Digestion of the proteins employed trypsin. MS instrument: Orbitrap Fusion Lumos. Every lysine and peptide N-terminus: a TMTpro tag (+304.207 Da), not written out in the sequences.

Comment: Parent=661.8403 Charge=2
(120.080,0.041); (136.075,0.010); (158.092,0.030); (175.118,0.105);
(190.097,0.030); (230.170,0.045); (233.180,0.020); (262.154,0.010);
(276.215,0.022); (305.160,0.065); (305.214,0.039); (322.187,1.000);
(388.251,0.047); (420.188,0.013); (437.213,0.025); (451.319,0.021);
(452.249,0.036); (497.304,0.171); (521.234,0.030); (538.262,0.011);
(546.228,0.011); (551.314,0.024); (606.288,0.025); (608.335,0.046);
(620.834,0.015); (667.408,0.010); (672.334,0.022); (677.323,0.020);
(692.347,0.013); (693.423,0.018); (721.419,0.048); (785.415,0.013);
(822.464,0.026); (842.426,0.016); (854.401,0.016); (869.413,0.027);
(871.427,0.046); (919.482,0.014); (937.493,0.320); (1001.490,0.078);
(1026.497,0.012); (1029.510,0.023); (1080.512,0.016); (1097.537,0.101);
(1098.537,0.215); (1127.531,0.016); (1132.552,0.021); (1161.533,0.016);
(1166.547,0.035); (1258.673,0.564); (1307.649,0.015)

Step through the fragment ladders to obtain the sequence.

The 2+ precursor at m/z 661.8403 corresponds to a neutral mass of 1321.666 Da.

y series, C-terminal residue first, counted from water plus a proton (19.018):
y1 175.118: +156.100 = R
y2 322.187: +147.069 = F
y3 437.213: +115.026 = D
y4 538.262: +101.049 = T
y ion 871.427: +333.165 = possibly F + W
From the last y ion to the whole peptide (MH+): 451.25 = M(+15.99) with the terminal +304.21

From the N-terminus, the b series, with one proton (1.007) as its origin:
b1 452.249: +451.242 = M(+15.99) with the terminal +304.21
b3 672.334: +220.085 = possibly G + Y
b4 785.415: +113.081 = L/I
b6 1001.490: +216.075 = possibly C + L/I, or D + T, or E + S
End of the b ladder to MH+ - H2O: 303.17 = possibly F + R

Together the steps give M[Oxidation]{220.085}LTDFR, with each open stretch written as its mass. Any L could be I.

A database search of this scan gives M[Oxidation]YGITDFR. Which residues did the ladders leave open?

Gap 220.085 -> YG (220.085)
The whole peptide comes to 1321.666 Da, against 1321.666 measured.

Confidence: 0.99
Ion assignments:
* 120.08 = Imm-F
* 136.08 = Imm-Y
* 158.09 = y1-NH3+
* 175.12 = y1+
* 305.16 = y2-NH3+
* 305.21 = intact tag
* 322.19 = y2+
* 420.19 = y3-NH3+
* 437.21 = y3+
* 452.25 = b1+
* 521.23 = y4-NH3+
* 538.26 = y4+
* 551.31 = b2-CH4SO+
* 608.34 = b3-CH4SO+
* 672.33 = b3+
* 721.42 = b4-CH4SO+
* 785.42 = b4+
* 822.46 = b5-CH4SO+
* 854.40 = y7-NH3+
* 871.43 = y7+
* 937.49 = b6-CH4SO+
* 1001.49 = b6+